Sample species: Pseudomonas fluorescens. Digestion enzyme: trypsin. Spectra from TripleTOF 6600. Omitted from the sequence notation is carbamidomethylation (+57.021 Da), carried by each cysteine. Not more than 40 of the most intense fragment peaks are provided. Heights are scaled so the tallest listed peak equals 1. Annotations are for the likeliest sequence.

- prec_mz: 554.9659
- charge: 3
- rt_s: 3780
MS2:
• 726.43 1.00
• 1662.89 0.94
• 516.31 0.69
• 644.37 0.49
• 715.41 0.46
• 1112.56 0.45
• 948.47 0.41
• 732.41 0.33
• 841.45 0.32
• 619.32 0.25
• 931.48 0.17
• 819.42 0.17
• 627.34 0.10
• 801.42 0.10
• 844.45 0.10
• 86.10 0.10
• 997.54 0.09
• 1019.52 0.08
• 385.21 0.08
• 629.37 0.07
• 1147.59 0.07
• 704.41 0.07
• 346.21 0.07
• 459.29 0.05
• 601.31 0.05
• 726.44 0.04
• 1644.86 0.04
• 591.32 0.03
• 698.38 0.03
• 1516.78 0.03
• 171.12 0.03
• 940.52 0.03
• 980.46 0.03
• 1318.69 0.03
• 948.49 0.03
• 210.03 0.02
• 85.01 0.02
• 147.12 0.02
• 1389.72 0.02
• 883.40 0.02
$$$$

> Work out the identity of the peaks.
m/z 346.21: y3 +AQK
m/z 459.29: y4 +L
m/z 516.31: y5 +G
m/z 644.37: y6 +Q
m/z 715.41: y7 +A
m/z 844.45: y8 +E
m/z 931.48: y9 +S
m/z 619.32: b5
m/z 732.41: b6 +L
m/z 819.42: b7 +S
m/z 948.47: b8 +E
m/z 1019.52: b9 +A
m/z 1147.59: b10 +Q
m/z 1516.78: b14
m/z 627.34: y6-17
m/z 698.38: y7-17
m/z 1389.72: y13-18
m/z 601.31: b5-18
m/z 801.42: b7-18
m/z 704.41: a6
m/z 86.10: Imm-L/I

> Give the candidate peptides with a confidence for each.
  VREFSLSEAQGLAQK - 99%
Likely interfering peptide: LGVDPLGGAGVR (2+), giving b4 385.21, y7 629.37, y8 726.43, y9 841.45, y10 940.52, y11 997.54